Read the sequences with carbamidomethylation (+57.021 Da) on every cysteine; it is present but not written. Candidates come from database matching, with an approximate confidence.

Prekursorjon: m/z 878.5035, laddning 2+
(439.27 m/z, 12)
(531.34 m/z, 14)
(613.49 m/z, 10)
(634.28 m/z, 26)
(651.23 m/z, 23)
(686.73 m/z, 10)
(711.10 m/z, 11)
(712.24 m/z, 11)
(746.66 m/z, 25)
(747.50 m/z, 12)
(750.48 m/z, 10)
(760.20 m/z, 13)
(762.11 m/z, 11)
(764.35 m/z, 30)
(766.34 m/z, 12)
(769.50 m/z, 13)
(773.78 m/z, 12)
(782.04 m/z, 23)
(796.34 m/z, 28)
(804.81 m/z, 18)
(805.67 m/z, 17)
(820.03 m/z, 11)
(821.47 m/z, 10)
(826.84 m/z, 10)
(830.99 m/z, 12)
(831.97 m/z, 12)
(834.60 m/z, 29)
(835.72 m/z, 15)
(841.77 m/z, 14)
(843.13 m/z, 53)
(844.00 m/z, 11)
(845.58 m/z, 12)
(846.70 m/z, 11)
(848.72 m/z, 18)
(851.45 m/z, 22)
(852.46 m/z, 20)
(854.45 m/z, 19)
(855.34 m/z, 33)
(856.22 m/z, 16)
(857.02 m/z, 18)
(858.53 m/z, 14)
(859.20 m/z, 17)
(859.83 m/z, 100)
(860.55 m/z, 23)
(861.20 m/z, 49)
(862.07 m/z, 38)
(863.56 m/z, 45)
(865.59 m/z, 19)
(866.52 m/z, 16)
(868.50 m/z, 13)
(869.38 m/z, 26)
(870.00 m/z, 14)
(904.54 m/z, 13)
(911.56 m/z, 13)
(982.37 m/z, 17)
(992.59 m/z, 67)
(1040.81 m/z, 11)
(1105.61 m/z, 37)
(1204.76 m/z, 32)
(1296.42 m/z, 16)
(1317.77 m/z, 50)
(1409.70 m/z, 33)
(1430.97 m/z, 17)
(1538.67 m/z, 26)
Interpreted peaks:
mz,ion
531.34,y5
845.58,y8 +NTV
992.59,y9 +F
1105.61,y10 +L
1204.76,y11 +V
1317.77,y12 +I
1430.97,y13 +I
821.47,y15(2+) +PN
439.27,b4
651.23,b6 +IV
764.35,b7 +L
911.56,b8 +F
1409.70,b13
1538.67,b14 +E
634.28,b6-NH3
869.38,p-H2O(2+)
Sequence: NPNIIVLFNTVALEAK
Confidence: 0.99
Also possible: nothing close
PTMs: none
Molecular formula: C81H134N20O23
Bond coverage: 10 of 15
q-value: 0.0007
Source protein: Thioredoxin reductase 2, mitochondrial (TRR2, P38816)
Taxon: Saccharomyces cerevisiae
Order not shown by the fragments: P2-N3, N9-V11, A12-L13, A15-K16

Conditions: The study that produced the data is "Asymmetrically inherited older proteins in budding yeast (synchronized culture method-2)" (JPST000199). The sample derives from Saccharomyces cerevisiae. Sample conditions: run type: fraction series; material: mother cells; time: one synchronized cell cycle from virgin G1 cells; fraction: 9. Peptides were produced with trypsin as the protease. Instrument used: LTQ Orbitrap. Fragment masses are of low resolution, good to about 0.5 m/z.